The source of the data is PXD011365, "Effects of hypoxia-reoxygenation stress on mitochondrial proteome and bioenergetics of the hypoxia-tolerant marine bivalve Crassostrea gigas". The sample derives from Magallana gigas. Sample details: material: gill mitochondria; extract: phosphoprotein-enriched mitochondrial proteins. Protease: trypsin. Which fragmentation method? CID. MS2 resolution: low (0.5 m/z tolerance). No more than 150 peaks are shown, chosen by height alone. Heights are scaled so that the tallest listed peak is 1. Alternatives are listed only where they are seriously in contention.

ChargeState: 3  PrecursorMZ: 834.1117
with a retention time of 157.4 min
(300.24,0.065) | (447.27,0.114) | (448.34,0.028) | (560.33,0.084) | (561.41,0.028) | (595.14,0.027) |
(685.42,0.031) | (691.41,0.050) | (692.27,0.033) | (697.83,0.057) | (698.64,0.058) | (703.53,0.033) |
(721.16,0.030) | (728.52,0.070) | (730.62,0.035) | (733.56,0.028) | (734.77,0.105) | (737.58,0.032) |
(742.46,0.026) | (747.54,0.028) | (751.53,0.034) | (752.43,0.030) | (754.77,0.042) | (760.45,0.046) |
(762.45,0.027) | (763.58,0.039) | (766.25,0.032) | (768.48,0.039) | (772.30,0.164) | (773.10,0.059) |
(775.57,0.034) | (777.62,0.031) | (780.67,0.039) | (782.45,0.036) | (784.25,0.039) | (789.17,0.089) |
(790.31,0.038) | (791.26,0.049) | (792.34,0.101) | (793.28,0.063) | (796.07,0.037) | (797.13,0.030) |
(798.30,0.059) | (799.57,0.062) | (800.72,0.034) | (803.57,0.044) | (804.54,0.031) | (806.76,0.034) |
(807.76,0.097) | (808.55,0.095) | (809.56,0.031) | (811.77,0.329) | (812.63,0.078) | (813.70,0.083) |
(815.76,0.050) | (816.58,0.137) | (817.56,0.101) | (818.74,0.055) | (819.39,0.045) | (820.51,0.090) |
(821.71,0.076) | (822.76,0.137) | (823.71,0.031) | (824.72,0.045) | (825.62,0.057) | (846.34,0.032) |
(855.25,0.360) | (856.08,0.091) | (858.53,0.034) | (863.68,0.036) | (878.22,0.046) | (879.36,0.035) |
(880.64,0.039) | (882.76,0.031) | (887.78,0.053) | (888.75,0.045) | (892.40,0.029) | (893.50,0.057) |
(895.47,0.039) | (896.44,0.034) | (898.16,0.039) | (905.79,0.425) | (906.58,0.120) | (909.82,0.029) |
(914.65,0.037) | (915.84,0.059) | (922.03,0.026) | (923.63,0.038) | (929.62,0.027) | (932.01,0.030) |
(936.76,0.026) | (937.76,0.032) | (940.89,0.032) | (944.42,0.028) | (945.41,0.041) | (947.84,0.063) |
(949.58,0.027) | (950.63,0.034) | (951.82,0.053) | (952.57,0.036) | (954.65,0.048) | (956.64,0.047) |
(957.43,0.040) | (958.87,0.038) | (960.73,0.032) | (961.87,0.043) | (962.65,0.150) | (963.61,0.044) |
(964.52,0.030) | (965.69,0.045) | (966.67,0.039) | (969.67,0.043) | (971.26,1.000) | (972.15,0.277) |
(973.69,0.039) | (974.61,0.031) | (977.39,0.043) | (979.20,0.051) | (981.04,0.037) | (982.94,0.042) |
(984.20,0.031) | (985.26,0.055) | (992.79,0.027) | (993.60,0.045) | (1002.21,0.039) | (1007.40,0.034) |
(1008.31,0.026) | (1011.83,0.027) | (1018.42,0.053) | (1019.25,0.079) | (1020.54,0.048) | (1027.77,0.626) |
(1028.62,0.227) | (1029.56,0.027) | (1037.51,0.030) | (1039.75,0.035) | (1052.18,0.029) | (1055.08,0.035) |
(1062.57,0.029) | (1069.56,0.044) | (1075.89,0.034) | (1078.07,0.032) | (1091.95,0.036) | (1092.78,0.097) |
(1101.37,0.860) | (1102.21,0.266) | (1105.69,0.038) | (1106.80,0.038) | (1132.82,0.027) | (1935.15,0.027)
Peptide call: DAIFIMTSNLASEVIASHALQLR
ID confidence: highly likely
Molecular formula: C110H182N30O34S
Calculated monoisotopic mass: 2499.3155 Da
Mass error: -0.9 ppm
Matched intensity: 40%
Bond coverage: 10 of 22
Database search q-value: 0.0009
Neutral mass: 2499.313 Da
Annotation: {"737.58": "y(6)", "895.47": "y(8) +AS", "811.77": "y(15)^2", "855.25": "y(16)^2 +S", "905.79": "y(17)^2 +T", "971.26": "y(18)^2 +M", "1027.77": "y(19)^2 +I", "1101.37": "y(20)^2 +F", "734.77": "y(20)^3", "772.30": "y(21)^3 +I", "300.24": "b(3) +DAI", "447.27": "b(4) +F", "560.33": "b(5) +I", "691.41": "b(6) +M", "792.34": "b(7) +T", "993.60": "b(9) +SN", "561.41": "b(5) isotope", "793.28": "b(7) isotope"}